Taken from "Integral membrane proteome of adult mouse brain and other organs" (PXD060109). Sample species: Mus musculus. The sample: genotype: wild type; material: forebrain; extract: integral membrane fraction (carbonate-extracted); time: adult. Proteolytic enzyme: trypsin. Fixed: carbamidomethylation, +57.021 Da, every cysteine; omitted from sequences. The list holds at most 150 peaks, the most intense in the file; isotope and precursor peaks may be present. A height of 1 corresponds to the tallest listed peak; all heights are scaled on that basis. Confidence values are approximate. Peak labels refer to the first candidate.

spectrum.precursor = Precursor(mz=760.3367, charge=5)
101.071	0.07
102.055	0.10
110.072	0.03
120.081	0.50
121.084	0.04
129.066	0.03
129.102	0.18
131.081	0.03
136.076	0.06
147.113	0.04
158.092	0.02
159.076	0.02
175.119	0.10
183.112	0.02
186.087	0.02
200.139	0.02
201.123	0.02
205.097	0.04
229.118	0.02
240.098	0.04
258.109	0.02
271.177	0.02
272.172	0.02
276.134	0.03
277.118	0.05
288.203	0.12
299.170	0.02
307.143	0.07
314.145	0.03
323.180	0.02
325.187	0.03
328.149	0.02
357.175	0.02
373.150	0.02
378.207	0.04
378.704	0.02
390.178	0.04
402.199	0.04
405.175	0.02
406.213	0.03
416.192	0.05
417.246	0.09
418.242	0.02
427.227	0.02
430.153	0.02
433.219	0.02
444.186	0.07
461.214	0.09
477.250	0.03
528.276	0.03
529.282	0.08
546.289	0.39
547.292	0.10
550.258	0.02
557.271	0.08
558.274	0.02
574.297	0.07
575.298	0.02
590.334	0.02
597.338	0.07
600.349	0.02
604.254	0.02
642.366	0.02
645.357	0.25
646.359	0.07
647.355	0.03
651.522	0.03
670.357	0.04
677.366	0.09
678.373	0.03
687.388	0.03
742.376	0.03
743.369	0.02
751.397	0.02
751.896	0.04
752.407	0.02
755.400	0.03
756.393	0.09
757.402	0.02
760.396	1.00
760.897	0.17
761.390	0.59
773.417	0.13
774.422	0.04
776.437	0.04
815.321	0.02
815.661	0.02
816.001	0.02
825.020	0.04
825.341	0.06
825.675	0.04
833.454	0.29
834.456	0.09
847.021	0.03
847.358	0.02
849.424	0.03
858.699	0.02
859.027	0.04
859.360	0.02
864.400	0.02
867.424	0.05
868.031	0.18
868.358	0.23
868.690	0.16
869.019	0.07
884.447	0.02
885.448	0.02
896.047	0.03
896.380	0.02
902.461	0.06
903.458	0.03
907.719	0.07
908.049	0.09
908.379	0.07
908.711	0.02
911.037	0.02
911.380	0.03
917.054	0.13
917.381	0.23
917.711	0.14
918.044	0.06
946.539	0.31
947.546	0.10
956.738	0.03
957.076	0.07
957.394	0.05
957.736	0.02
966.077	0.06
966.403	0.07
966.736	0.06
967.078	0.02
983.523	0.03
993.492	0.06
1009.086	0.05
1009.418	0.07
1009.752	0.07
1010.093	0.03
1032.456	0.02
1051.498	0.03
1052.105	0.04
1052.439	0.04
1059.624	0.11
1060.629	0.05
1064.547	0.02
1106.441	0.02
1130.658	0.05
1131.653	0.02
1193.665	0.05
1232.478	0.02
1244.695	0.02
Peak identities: 175.119: y1; 288.203: y2; 417.246: y3; 546.289: y4; 645.357: y5; 323.180: y5^2; 773.417: y6; 902.461: y7; 159.076: b2; 402.199: b4; 604.254: b6; 1032.456: b18^2; 825.020: b21^3; 868.031: b22^3; 917.054: b23^3; 966.077: b24^3; 1009.086: b25^3; 158.092: y1-17; 271.177: y2-17; 528.276: y4-18; 755.400: y6-18; 756.393: y6-17; 378.207: y6-18^2; 884.447: y7-18; 131.081: a2; 200.139: int(AK); 201.123: int(EV-28); 229.118: int(EV); 240.098: int(EQ-18); 258.109: int(EQ); 277.118: int(EF); 357.175: int(EQV); 405.175: int(FEQ); 101.071: Imm-Q; 102.055: Imm-E; 110.072: Imm-H; 120.081: Imm-F; 121.084: Imm-F M+1; 378.704: y6-18^2 M+1; 547.292: y4 M+1; 646.359: y5 M+1; 757.402: y6-17 M+1; 774.422: y6 M+1; 885.448: y7-18 M+1; 903.458: y7 M+1; 917.381: b23^3 M+1; 917.711: b23^3 M+2; 918.044: b23^3 M+3; 966.403: b24^3 M+1; 966.736: b24^3 M+2; 967.078: b24^3 M+3; 1009.418: b25^3 M+1; 1009.752: b25^3 M+2; 1010.093: b25^3 M+3
Leading candidate: SAKDSDDEEEVVHVDRDHFM(ox)DEFFEQVEEIR
Confidence in the match: 90%
Formula: C161H237N43O62S | Calculated monoisotopic mass: 3796.6435 Da | Mass error: +1.0 ppm | Share of listed intensity explained: 39% | Bond coverage: 14 of 30 | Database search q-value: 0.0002 | Source protein: Syntaxin-1B (Stx1b, P61264) | Protein positions: 10-40 | Organism: Mus musculus | Neutral mass: 3796.647 Da | Order not shown by the fragments: S1-A2, K3-D4, S5-D6, D7-H18, F19-D21
Likely also present: FGANAILGVSLAVCK, charge 2, m/z 760.42; its peaks: 147.113: y1; 205.097: b2; 276.134: b3; 307.143: y2; 390.178: b4; 406.213: y3; 461.214: b5; 477.250: y4; 574.297: b6; 590.334: y5; 677.366: y6; 687.388: b7; 776.437: y7; 833.454: y8; 946.539: y9; 1059.624: y10; 1130.658: y11